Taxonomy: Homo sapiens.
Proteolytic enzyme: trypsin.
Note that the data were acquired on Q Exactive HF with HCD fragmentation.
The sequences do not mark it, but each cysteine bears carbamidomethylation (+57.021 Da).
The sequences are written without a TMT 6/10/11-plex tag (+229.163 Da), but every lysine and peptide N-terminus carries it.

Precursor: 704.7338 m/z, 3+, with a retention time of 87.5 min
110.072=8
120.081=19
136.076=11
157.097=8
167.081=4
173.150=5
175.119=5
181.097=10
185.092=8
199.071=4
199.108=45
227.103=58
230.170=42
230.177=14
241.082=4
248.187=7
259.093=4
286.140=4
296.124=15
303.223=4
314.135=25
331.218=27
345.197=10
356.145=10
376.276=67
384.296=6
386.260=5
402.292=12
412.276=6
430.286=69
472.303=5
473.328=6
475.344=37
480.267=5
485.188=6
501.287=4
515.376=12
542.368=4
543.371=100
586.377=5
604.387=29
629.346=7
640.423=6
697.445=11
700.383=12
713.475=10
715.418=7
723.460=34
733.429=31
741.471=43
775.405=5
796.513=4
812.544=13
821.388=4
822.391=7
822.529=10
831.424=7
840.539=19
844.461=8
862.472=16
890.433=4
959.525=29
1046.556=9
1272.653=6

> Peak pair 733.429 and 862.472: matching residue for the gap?
Gap 129.043: glutamate (E), residue mass 129.043.

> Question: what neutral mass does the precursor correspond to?
In daltons, 2111.180, from (m/z − 1.00728) × 3.

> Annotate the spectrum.
376.28 y1+ +K, 475.34 y2+ +V, 604.39 y3+ +E, 733.43 y4+ +E, 862.47 y5+ +E, 959.53 y6+ +P, 480.27 y6++, 1046.56 y7+ +S, 1272.65 y9+ +PE, 331.22 b1+ +T, 430.29 b2+ +V, 543.37 b3+ +L, 640.42 b4+ +P, 741.47 b5+ +T, 840.54 b6+ +V, 586.38 y3-H2O+, 715.42 y4-H2O+, 844.46 y5-H2O+, 412.28 b2-H2O+, 723.46 b5-H2O+, 822.53 b6-H2O+, 303.22 a1+, 402.29 a2+, 515.38 a3+, 713.48 a5+, 812.54 a6+, 157.10 SP-CO internal, 167.08 SP-H2O internal, 181.10 PT-H2O internal, 185.09 SP internal, 199.11 PT internal, 227.10 PE internal, 241.08 EE-H2O internal, 259.09 EE internal, 296.12 PES-H2O internal, 314.14 PES internal, 356.15 PEE internal, 485.19 PEEE internal, 230.17 tag ion

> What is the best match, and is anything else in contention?
TVLPTVPESPEEEVK
Reliability: 99%

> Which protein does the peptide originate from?
Zinc finger CCCH domain-containing protein 11A (ZC3H11A, O75152), residues 100 to 114.

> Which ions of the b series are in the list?
b1, b2, b3, b4, b5 and b6.